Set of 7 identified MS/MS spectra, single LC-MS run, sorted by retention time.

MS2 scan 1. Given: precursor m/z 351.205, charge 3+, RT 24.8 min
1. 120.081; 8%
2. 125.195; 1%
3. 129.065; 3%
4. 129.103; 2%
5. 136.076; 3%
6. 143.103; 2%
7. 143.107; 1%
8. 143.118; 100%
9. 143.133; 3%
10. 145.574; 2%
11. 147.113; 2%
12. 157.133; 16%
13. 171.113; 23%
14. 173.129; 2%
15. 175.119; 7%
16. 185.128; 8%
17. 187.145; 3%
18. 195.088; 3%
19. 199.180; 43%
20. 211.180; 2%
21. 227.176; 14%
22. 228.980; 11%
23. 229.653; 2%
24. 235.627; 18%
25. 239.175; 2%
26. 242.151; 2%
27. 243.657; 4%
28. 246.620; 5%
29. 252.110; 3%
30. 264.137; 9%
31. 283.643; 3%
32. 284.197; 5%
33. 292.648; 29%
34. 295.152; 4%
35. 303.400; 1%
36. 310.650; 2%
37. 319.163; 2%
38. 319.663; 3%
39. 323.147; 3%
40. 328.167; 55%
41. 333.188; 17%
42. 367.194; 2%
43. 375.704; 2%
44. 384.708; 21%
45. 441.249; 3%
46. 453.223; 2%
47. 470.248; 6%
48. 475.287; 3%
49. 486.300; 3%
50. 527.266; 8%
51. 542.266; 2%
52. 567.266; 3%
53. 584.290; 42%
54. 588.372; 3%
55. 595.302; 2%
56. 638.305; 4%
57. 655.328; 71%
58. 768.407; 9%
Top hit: GLILAGGHGTR
Posterior probability: 99%
Competing matches: none
Molecular formula: C45H78N16O13; Bonds covered: 8 of 10; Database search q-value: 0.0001; Order not shown by the fragments: G1-L2, G9-T10
Marked peaks:
1. 120.081; 8% (none)
2. 125.195; 1% (none)
3. 129.065; 3% (internal AG)
4. 129.103; 2% (none)
5. 136.076; 3% (none)
6. 143.103; 2% (none)
7. 143.107; 1% (none)
8. 143.118; 100% (a2)
9. 143.133; 3% (none)
10. 145.574; 2% (none)
11. 147.113; 2% (none)
12. 157.133; 16% (internal LA-CO)
13. 171.113; 23% (b2)
14. 173.129; 2% (none)
15. 175.119; 7% (y1)
16. 185.128; 8% (internal LA)
17. 187.145; 3% (none)
18. 195.088; 3% (internal GH)
19. 199.180; 43% (internal LI-CO)
20. 211.180; 2% (none)
21. 227.176; 14% (internal LI)
22. 228.980; 11% (none)
23. 229.653; 2% (none)
24. 235.627; 18% (y4^2+)
25. 239.175; 2% (none)
26. 242.151; 2% (internal LAG)
27. 243.657; 4% (none)
28. 246.620; 5% (none)
29. 252.110; 3% (internal GGH)
30. 264.137; 9% (y5^2+)
31. 283.643; 3% (y6-H2O^2+)
32. 284.197; 5% (b3)
33. 292.648; 29% (y6^2+)
34. 295.152; 4% (none)
35. 303.400; 1% (none)
36. 310.650; 2% (none)
37. 319.163; 2% (y7-H2O^2+)
38. 319.663; 3% (none)
39. 323.147; 3% (internal AGGH)
40. 328.167; 55% (y7^2+)
41. 333.188; 17% (y3)
42. 367.194; 2% (none)
43. 375.704; 2% (y8-H2O^2+)
44. 384.708; 21% (y8^2+)
45. 441.249; 3% (y9^2+)
46. 453.223; 2% (y4-NH3)
47. 470.248; 6% (y4)
48. 475.287; 3% (none)
49. 486.300; 3% (none)
50. 527.266; 8% (y5)
51. 542.266; 2% (none)
52. 567.266; 3% (y6-NH3)
53. 584.290; 42% (y6)
54. 588.372; 3% (none)
55. 595.302; 2% (none)
56. 638.305; 4% (y7-NH3)
57. 655.328; 71% (y7)
58. 768.407; 9% (y8)

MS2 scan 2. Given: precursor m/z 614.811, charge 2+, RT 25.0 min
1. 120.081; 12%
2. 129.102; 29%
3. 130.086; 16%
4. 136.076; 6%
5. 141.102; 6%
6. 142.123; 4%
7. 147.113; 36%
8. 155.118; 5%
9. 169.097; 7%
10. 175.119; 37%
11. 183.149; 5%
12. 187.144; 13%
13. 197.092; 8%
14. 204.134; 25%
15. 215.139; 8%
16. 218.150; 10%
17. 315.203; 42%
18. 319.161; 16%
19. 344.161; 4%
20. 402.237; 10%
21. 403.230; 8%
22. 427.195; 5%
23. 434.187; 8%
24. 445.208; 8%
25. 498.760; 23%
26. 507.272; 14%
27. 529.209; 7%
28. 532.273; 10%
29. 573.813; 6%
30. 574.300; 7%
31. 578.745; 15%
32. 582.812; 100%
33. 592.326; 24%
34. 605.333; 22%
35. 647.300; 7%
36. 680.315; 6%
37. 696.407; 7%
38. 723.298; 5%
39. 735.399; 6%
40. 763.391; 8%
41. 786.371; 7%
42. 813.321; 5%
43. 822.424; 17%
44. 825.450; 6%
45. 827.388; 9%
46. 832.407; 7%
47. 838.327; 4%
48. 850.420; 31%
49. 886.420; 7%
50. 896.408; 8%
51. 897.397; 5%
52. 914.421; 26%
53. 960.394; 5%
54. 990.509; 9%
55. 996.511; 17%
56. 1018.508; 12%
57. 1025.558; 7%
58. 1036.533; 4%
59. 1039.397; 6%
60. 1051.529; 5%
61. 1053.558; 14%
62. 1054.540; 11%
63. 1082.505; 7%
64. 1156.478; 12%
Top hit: RM[Oxidation]GVYGFSPAK
Posterior probability: 98%
Competing matches: none
Molecular formula: C55H85N15O15S; Bonds covered: 5 of 10; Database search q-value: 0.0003; Order not shown by the fragments: R1-G6
Marked peaks:
1. 120.081; 12% (imm F)
2. 129.102; 29% (y1-H2O)
3. 130.086; 16% (y1-NH3)
4. 136.076; 6% (imm Y)
5. 141.102; 6% (none)
6. 142.123; 4% (none)
7. 147.113; 36% (y1)
8. 155.118; 5% (none)
9. 169.097; 7% (none)
10. 175.119; 37% (none)
11. 183.149; 5% (none)
12. 187.144; 13% (none)
13. 197.092; 8% (none)
14. 204.134; 25% (none)
15. 215.139; 8% (none)
16. 218.150; 10% (y2)
17. 315.203; 42% (y3)
18. 319.161; 16% (none)
19. 344.161; 4% (none)
20. 402.237; 10% (y4)
21. 403.230; 8% (none)
22. 427.195; 5% (none)
23. 434.187; 8% (none)
24. 445.208; 8% (none)
25. 498.760; 23% (none)
26. 507.272; 14% (none)
27. 529.209; 7% (none)
28. 532.273; 10% (y5-NH3)
29. 573.813; 6% (none)
30. 574.300; 7% (none)
31. 578.745; 15% (none)
32. 582.812; 100% (p-CH4SO^2+)
33. 592.326; 24% (none)
34. 605.333; 22% (none)
35. 647.300; 7% (none)
36. 680.315; 6% (b6)
37. 696.407; 7% (none)
38. 723.298; 5% (none)
39. 735.399; 6% (none)
40. 763.391; 8% (b7-CH4SO)
41. 786.371; 7% (none)
42. 813.321; 5% (none)
43. 822.424; 17% (none)
44. 825.450; 6% (none)
45. 827.388; 9% (b7)
46. 832.407; 7% (none)
47. 838.327; 4% (none)
48. 850.420; 31% (b8-CH4SO)
49. 886.420; 7% (a8)
50. 896.408; 8% (b8-H2O)
51. 897.397; 5% (b8-NH3)
52. 914.421; 26% (b8)
53. 960.394; 5% (none)
54. 990.509; 9% (none)
55. 996.511; 17% (none)
56. 1018.508; 12% (b10-CH4SO)
57. 1025.558; 7% (none)
58. 1036.533; 4% (none)
59. 1039.397; 6% (none)
60. 1051.529; 5% (none)
61. 1053.558; 14% (none)
62. 1054.540; 11% (none)
63. 1082.505; 7% (b10)
64. 1156.478; 12% (none)
Likely interfering peptide: LTPIRDEVER (2+, m/z 614.34): 175.12 y1; 215.14 b2; 403.23 y3; 647.30 y5; 696.41 b6; 825.45 b7; 1053.56 b9

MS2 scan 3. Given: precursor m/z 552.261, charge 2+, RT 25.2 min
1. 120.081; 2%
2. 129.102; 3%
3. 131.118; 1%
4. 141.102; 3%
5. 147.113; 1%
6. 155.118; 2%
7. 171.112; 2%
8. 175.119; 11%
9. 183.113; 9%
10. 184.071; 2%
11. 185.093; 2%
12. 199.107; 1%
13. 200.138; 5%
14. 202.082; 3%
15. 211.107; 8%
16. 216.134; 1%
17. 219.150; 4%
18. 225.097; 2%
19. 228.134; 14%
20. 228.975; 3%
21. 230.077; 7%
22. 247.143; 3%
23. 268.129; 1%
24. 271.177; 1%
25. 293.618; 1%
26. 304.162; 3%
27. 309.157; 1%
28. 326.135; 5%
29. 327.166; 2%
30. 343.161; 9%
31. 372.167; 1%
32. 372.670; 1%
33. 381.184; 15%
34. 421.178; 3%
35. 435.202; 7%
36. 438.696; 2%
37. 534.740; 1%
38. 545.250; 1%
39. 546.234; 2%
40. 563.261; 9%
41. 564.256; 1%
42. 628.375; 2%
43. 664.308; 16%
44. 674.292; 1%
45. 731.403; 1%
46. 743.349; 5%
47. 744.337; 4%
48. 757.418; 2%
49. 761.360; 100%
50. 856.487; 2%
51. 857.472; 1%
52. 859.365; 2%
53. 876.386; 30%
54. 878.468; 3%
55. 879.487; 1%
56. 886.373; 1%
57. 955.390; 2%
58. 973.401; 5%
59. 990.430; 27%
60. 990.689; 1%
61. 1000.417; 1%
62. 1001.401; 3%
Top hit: INDPTQMER
Posterior probability: 99%
Competing matches: none
Molecular formula: C44H74N14O17S; Bonds covered: 8 of 8; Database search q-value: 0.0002; Order not shown by the fragments: none
Marked peaks:
1. 120.081; 2% (none)
2. 129.102; 3% (none)
3. 131.118; 1% (none)
4. 141.102; 3% (none)
5. 147.113; 1% (none)
6. 155.118; 2% (none)
7. 171.112; 2% (internal PT-CO)
8. 175.119; 11% (y1)
9. 183.113; 9% (none)
10. 184.071; 2% (none)
11. 185.093; 2% (none)
12. 199.107; 1% (internal PT)
13. 200.138; 5% (a2)
14. 202.082; 3% (internal ND-CO)
15. 211.107; 8% (b2-NH3)
16. 216.134; 1% (none)
17. 219.150; 4% (none)
18. 225.097; 2% (none)
19. 228.134; 14% (b2)
20. 228.975; 3% (none)
21. 230.077; 7% (internal ND)
22. 247.143; 3% (none)
23. 268.129; 1% (none)
24. 271.177; 1% (none)
25. 293.618; 1% (none)
26. 304.162; 3% (y2)
27. 309.157; 1% (internal PTQ-H2O)
28. 326.135; 5% (b3-NH3)
29. 327.166; 2% (internal PTQ)
30. 343.161; 9% (b3)
31. 372.167; 1% (none)
32. 372.670; 1% (y6-NH3^2+)
33. 381.184; 15% (y6^2+)
34. 421.178; 3% (none)
35. 435.202; 7% (y3)
36. 438.696; 2% (y7^2+)
37. 534.740; 1% (none)
38. 545.250; 1% (y4-H2O)
39. 546.234; 2% (y4-NH3)
40. 563.261; 9% (y4)
41. 564.256; 1% (none)
42. 628.375; 2% (none)
43. 664.308; 16% (y5)
44. 674.292; 1% (none)
45. 731.403; 1% (none)
46. 743.349; 5% (y6-H2O)
47. 744.337; 4% (y6-NH3)
48. 757.418; 2% (none)
49. 761.360; 100% (y6)
50. 856.487; 2% (none)
51. 857.472; 1% (none)
52. 859.365; 2% (y7-NH3)
53. 876.386; 30% (y7)
54. 878.468; 3% (none)
55. 879.487; 1% (none)
56. 886.373; 1% (none)
57. 955.390; 2% (none)
58. 973.401; 5% (y8-NH3)
59. 990.430; 27% (y8)
60. 990.689; 1% (none)
61. 1000.417; 1% (none)
62. 1001.401; 3% (none)

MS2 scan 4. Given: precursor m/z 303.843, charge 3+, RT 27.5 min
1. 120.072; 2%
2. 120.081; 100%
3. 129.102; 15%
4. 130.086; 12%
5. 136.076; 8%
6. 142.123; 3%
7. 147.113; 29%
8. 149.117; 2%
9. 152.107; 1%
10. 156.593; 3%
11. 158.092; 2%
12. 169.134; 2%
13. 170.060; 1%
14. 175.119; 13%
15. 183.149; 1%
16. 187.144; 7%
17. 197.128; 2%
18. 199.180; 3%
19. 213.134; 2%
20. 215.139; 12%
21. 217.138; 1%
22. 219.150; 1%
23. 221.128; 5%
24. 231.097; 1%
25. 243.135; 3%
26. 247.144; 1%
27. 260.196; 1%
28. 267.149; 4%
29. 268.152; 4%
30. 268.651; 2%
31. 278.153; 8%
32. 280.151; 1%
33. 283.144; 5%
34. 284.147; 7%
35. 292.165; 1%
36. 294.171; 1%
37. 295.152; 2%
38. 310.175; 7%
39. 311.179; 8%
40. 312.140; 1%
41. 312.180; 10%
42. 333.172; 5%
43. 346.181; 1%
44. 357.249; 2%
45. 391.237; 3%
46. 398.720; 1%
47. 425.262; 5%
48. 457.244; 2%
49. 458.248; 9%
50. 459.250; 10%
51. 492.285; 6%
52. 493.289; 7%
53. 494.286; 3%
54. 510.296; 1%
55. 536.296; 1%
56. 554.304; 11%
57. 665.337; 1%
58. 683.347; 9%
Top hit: ILYELMK
Posterior probability: 95%
Competing matches: none
Molecular formula: C43H72N8O11S; Bonds covered: 5 of 6; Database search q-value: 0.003; Order not shown by the fragments: Y3-E4
Marked peaks:
1. 120.072; 2% (none)
2. 120.081; 100% (none)
3. 129.102; 15% (y1-H2O)
4. 130.086; 12% (y1-NH3)
5. 136.076; 8% (imm Y)
6. 142.123; 3% (none)
7. 147.113; 29% (y1)
8. 149.117; 2% (none)
9. 152.107; 1% (none)
10. 156.593; 3% (none)
11. 158.092; 2% (none)
12. 169.134; 2% (none)
13. 170.060; 1% (none)
14. 175.119; 13% (none)
15. 183.149; 1% (none)
16. 187.144; 7% (none)
17. 197.128; 2% (none)
18. 199.180; 3% (a2)
19. 213.134; 2% (none)
20. 215.139; 12% (none)
21. 217.138; 1% (none)
22. 219.150; 1% (none)
23. 221.128; 5% (none)
24. 231.097; 1% (none)
25. 243.135; 3% (none)
26. 247.144; 1% (none)
27. 260.196; 1% (none)
28. 267.149; 4% (none)
29. 268.152; 4% (none)
30. 268.651; 2% (none)
31. 278.153; 8% (y2)
32. 280.151; 1% (none)
33. 283.144; 5% (none)
34. 284.147; 7% (none)
35. 292.165; 1% (none)
36. 294.171; 1% (none)
37. 295.152; 2% (none)
38. 310.175; 7% (none)
39. 311.179; 8% (none)
40. 312.140; 1% (none)
41. 312.180; 10% (none)
42. 333.172; 5% (y5-H2O^2+)
43. 346.181; 1% (none)
44. 357.249; 2% (none)
45. 391.237; 3% (y3)
46. 398.720; 1% (y6^2+)
47. 425.262; 5% (none)
48. 457.244; 2% (none)
49. 458.248; 9% (none)
50. 459.250; 10% (none)
51. 492.285; 6% (none)
52. 493.289; 7% (none)
53. 494.286; 3% (none)
54. 510.296; 1% (none)
55. 536.296; 1% (none)
56. 554.304; 11% (none)
57. 665.337; 1% (y5-H2O)
58. 683.347; 9% (y5)

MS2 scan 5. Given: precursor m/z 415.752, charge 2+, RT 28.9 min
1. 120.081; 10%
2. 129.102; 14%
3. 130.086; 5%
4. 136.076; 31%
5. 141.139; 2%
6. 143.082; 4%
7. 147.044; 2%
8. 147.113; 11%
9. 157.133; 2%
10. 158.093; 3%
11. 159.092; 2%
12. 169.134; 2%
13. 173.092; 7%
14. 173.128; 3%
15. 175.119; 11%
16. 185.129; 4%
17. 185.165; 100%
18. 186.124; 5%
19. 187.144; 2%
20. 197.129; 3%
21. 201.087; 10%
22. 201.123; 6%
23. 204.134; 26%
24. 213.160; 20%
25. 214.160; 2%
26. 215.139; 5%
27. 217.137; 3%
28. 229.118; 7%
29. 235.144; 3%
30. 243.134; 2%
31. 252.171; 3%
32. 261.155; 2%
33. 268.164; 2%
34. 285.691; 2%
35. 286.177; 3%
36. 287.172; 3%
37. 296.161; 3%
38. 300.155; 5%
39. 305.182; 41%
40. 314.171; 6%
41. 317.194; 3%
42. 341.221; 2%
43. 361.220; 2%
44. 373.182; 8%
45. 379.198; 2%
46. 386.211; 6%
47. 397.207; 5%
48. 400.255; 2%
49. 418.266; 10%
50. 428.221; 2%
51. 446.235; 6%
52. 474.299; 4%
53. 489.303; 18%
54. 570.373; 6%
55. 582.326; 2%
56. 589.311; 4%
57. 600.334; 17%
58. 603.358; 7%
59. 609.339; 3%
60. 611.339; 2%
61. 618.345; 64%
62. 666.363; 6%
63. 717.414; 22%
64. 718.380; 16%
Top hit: LVEALTGK
Posterior probability: 99%
Competing matches: none
Molecular formula: C37H67N9O12; Bonds covered: 7 of 7; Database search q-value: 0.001; Order not shown by the fragments: none
Marked peaks:
1. 120.081; 10% (none)
2. 129.102; 14% (y1-H2O)
3. 130.086; 5% (y1-NH3)
4. 136.076; 31% (none)
5. 141.139; 2% (none)
6. 143.082; 4% (none)
7. 147.044; 2% (none)
8. 147.113; 11% (y1)
9. 157.133; 2% (internal AL-CO)
10. 158.093; 3% (none)
11. 159.092; 2% (none)
12. 169.134; 2% (none)
13. 173.092; 7% (internal EA-CO)
14. 173.128; 3% (none)
15. 175.119; 11% (none)
16. 185.129; 4% (internal AL)
17. 185.165; 100% (a2)
18. 186.124; 5% (y2-H2O)
19. 187.144; 2% (internal LT-CO)
20. 197.129; 3% (internal LT-H2O)
21. 201.087; 10% (internal EA)
22. 201.123; 6% (y4-NH3^2+)
23. 204.134; 26% (y2)
24. 213.160; 20% (b2)
25. 214.160; 2% (none)
26. 215.139; 5% (internal LT)
27. 217.137; 3% (none)
28. 229.118; 7% (internal VE)
29. 235.144; 3% (none)
30. 243.134; 2% (none)
31. 252.171; 3% (none)
32. 261.155; 2% (none)
33. 268.164; 2% (internal ALT-H2O)
34. 285.691; 2% (none)
35. 286.177; 3% (internal ALT)
36. 287.172; 3% (y3-H2O)
37. 296.161; 3% (internal EAL-H2O)
38. 300.155; 5% (internal VEA)
39. 305.182; 41% (y3)
40. 314.171; 6% (internal EAL)
41. 317.194; 3% (none)
42. 341.221; 2% (none)
43. 361.220; 2% (none)
44. 373.182; 8% (none)
45. 379.198; 2% (none)
46. 386.211; 6% (none)
47. 397.207; 5% (none)
48. 400.255; 2% (y4-H2O)
49. 418.266; 10% (y4)
50. 428.221; 2% (none)
51. 446.235; 6% (none)
52. 474.299; 4% (none)
53. 489.303; 18% (y5)
54. 570.373; 6% (none)
55. 582.326; 2% (none)
56. 589.311; 4% (none)
57. 600.334; 17% (y6-H2O)
58. 603.358; 7% (none)
59. 609.339; 3% (none)
60. 611.339; 2% (none)
61. 618.345; 64% (y6)
62. 666.363; 6% (none)
63. 717.414; 22% (y7)
64. 718.380; 16% (none)

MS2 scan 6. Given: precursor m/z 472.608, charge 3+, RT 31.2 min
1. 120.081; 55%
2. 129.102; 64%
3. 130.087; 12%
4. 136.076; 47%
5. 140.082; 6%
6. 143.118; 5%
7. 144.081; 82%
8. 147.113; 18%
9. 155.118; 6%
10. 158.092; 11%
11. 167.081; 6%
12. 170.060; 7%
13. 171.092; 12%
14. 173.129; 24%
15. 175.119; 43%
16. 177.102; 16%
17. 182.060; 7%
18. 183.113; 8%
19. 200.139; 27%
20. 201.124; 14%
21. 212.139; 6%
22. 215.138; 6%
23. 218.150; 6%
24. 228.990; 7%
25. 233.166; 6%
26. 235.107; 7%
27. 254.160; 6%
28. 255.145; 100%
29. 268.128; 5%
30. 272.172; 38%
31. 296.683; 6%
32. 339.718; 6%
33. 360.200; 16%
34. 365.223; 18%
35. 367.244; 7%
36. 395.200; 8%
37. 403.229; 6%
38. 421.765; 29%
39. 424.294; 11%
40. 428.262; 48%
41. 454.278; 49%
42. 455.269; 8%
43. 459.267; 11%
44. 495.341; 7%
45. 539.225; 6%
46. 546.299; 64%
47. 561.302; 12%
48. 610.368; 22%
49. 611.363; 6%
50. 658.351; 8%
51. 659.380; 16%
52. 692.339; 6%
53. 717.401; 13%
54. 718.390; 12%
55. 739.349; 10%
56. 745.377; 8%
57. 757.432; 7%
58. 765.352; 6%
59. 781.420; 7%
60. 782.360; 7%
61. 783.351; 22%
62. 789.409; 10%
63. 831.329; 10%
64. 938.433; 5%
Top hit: RPLKDFLSVQGR
Posterior probability: 99%
Competing matches: none
Molecular formula: C63H106N20O17; Bonds covered: 9 of 11; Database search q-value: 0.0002; Order not shown by the fragments: R1-P2, Q10-G11
Marked peaks:
1. 120.081; 55% (imm F)
2. 129.102; 64% (none)
3. 130.087; 12% (none)
4. 136.076; 47% (none)
5. 140.082; 6% (none)
6. 143.118; 5% (none)
7. 144.081; 82% (none)
8. 147.113; 18% (none)
9. 155.118; 6% (none)
10. 158.092; 11% (y1-NH3)
11. 167.081; 6% (none)
12. 170.060; 7% (none)
13. 171.092; 12% (none)
14. 173.129; 24% (none)
15. 175.119; 43% (y1)
16. 177.102; 16% (none)
17. 182.060; 7% (none)
18. 183.113; 8% (none)
19. 200.139; 27% (none)
20. 201.124; 14% (none)
21. 212.139; 6% (none)
22. 215.138; 6% (none)
23. 218.150; 6% (none)
24. 228.990; 7% (none)
25. 233.166; 6% (none)
26. 235.107; 7% (none)
27. 254.160; 6% (b2)
28. 255.145; 100% (none)
29. 268.128; 5% (none)
30. 272.172; 38% (none)
31. 296.683; 6% (b5-H2O^2+)
32. 339.718; 6% (none)
33. 360.200; 16% (y3)
34. 365.223; 18% (none)
35. 367.244; 7% (b3)
36. 395.200; 8% (none)
37. 403.229; 6% (none)
38. 421.765; 29% (none)
39. 424.294; 11% (none)
40. 428.262; 48% (none)
41. 454.278; 49% (none)
42. 455.269; 8% (none)
43. 459.267; 11% (y4)
44. 495.341; 7% (b4)
45. 539.225; 6% (none)
46. 546.299; 64% (y5)
47. 561.302; 12% (none)
48. 610.368; 22% (b5)
49. 611.363; 6% (none)
50. 658.351; 8% (none)
51. 659.380; 16% (y6)
52. 692.339; 6% (none)
53. 717.401; 13% (none)
54. 718.390; 12% (none)
55. 739.349; 10% (none)
56. 745.377; 8% (none)
57. 757.432; 7% (b6)
58. 765.352; 6% (none)
59. 781.420; 7% (none)
60. 782.360; 7% (none)
61. 783.351; 22% (none)
62. 789.409; 10% (none)
63. 831.329; 10% (none)
64. 938.433; 5% (none)

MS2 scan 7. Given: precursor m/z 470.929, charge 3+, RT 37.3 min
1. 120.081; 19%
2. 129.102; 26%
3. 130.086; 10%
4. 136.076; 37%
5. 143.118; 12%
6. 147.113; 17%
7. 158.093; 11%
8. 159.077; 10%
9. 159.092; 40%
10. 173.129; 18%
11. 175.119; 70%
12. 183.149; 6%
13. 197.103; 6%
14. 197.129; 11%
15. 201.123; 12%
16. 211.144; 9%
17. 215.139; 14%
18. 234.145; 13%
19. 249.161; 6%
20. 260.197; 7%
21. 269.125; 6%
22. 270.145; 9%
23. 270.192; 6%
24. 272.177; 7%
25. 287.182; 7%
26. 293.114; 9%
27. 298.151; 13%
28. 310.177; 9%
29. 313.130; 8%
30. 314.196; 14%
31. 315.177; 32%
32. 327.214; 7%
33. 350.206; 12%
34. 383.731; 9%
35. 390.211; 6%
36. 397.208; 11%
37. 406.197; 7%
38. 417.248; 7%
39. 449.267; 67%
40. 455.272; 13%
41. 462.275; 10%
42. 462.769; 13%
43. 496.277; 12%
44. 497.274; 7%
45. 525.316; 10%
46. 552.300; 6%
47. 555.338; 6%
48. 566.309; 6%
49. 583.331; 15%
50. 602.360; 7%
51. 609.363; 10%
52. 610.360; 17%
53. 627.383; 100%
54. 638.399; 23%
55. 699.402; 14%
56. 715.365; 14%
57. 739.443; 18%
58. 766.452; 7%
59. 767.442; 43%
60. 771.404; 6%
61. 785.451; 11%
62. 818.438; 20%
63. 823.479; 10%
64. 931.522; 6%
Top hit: RIGQQIYELYK
Posterior probability: 90%
Competing matches: none
Molecular formula: C65H103N17O18; Bonds covered: 8 of 10; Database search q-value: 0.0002; Order not shown by the fragments: R1-I2, E8-L9
Marked peaks:
1. 120.081; 19% (none)
2. 129.102; 26% (y1-H2O)
3. 130.086; 10% (y1-NH3)
4. 136.076; 37% (imm Y)
5. 143.118; 12% (none)
6. 147.113; 17% (y1)
7. 158.093; 11% (none)
8. 159.077; 10% (none)
9. 159.092; 40% (none)
10. 173.129; 18% (none)
11. 175.119; 70% (none)
12. 183.149; 6% (none)
13. 197.103; 6% (none)
14. 197.129; 11% (none)
15. 201.123; 12% (none)
16. 211.144; 9% (none)
17. 215.139; 14% (none)
18. 234.145; 13% (none)
19. 249.161; 6% (none)
20. 260.197; 7% (none)
21. 269.125; 6% (none)
22. 270.145; 9% (none)
23. 270.192; 6% (b2)
24. 272.177; 7% (none)
25. 287.182; 7% (none)
26. 293.114; 9% (none)
27. 298.151; 13% (none)
28. 310.177; 9% (y2)
29. 313.130; 8% (none)
30. 314.196; 14% (none)
31. 315.177; 32% (none)
32. 327.214; 7% (b3)
33. 350.206; 12% (none)
34. 383.731; 9% (none)
35. 390.211; 6% (none)
36. 397.208; 11% (none)
37. 406.197; 7% (none)
38. 417.248; 7% (none)
39. 449.267; 67% (none)
40. 455.272; 13% (b4)
41. 462.275; 10% (none)
42. 462.769; 13% (none)
43. 496.277; 12% (none)
44. 497.274; 7% (none)
45. 525.316; 10% (none)
46. 552.300; 6% (y4)
47. 555.338; 6% (a5)
48. 566.309; 6% (b5-NH3)
49. 583.331; 15% (b5)
50. 602.360; 7% (none)
51. 609.363; 10% (none)
52. 610.360; 17% (none)
53. 627.383; 100% (none)
54. 638.399; 23% (none)
55. 699.402; 14% (none)
56. 715.365; 14% (y5)
57. 739.443; 18% (none)
58. 766.452; 7% (none)
59. 767.442; 43% (none)
60. 771.404; 6% (none)
61. 785.451; 11% (none)
62. 818.438; 20% (none)
63. 823.479; 10% (none)
64. 931.522; 6% (none)

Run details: The sample: organism: Metallosphaera javensis; material: whole cells; treatment: none (host monoculture). The sample was digested using trypsin. Spectra were acquired by HCD fragmentation; the instrument was Orbitrap Exploris 480.